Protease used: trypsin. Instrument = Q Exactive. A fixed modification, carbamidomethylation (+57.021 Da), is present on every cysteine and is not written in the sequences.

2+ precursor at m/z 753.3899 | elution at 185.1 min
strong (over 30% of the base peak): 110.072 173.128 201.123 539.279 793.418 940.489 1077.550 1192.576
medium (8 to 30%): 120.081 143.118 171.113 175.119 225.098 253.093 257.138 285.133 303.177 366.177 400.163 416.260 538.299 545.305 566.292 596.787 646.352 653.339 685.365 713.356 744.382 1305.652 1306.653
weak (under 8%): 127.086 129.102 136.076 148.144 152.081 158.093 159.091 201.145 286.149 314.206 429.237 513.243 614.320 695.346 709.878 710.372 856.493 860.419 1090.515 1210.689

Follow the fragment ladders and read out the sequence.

The precursor at m/z 753.3899 with charge 2+ has a neutral mass of 1504.765 Da.

We read the y series from the C-terminus, starting from water plus a proton (19.018):
y1 175.119: +156.101 = R
y(n) 303.177: +128.058 = a gap, perhaps Q, or A + G
y(n) 416.260: +113.083 = L/I
y(n) 545.305: +129.045 = E
y(n) 646.352: +101.047 = T
y(n) 793.418: +147.066 = F
y(n) 940.489: +147.071 = F
y(n) 1077.550: +137.061 = H
y(n) 1192.576: +115.026 = D
y(n) 1305.652: +113.076 = L/I
What is left from the last y ion to MH+: 200.12 = a gap, perhaps L/I + S, or T + V

In the b series, reading runs from the N-terminus and begins at a proton (1.007):
b2 201.123: +200.116 = a gap, perhaps L/I + S, or T + V
b3 314.206: +113.083 = L/I
b4 429.237: +115.031 = D
b5 566.292: +137.055 = H
b6 713.356: +147.064 = F
b7 860.419: +147.063 = F
b9 1090.515: +230.096 = a gap, perhaps E + T, or M + V

So far the sequence reads <gap 200.116>LDHFFTEL<gap 128.058>R, with masses in place of the unread parts. L is written for L/I.

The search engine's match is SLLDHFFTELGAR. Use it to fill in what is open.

- SL: calculated 200.116, observed 200.116
- GA: calculated 128.059, observed 128.058
Total: 1504.767 Da calculated, 1504.765 Da from the precursor.

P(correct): 99%
Explained peaks: 175.119 = y1 +R, 303.177 = y3 +GA, 416.260 = y4 +L, 545.305 = y5 +E, 646.352 = y6 +T, 793.418 = y7 +F, 940.489 = y8 +F, 1077.550 = y9 +H, 539.279 = y9 2+, 1192.576 = y10 +D, 596.787 = y10 2+, 1305.652 = y11 +L, 653.339 = y11 2+, 709.878 = y12 2+ +L, 201.123 = b2 +SL, 314.206 = b3 +L, 429.237 = b4 +D, 566.292 = b5 +H, 713.356 = b6 +F, 860.419 = b7 +F, 1090.515 = b9 +TE, 158.093 = y1-NH3, 286.149 = y3-NH3, 695.346 = b6-H2O, 173.128 = a2, 538.299 = a5, 685.365 = a6, 744.382 = precursor-H2O 2+, 143.118 = int LG-CO, 171.113 = int LG, 225.098 = int DH-CO, 253.093 = int DH, 257.138 = int HF-CO, 285.133 = int HF, 366.177 = int LDH, 400.163 = int DHF, 513.243 = int LDHF, 110.072 = Imm-H, 120.081 = Imm-F, 1306.653 = y11 13C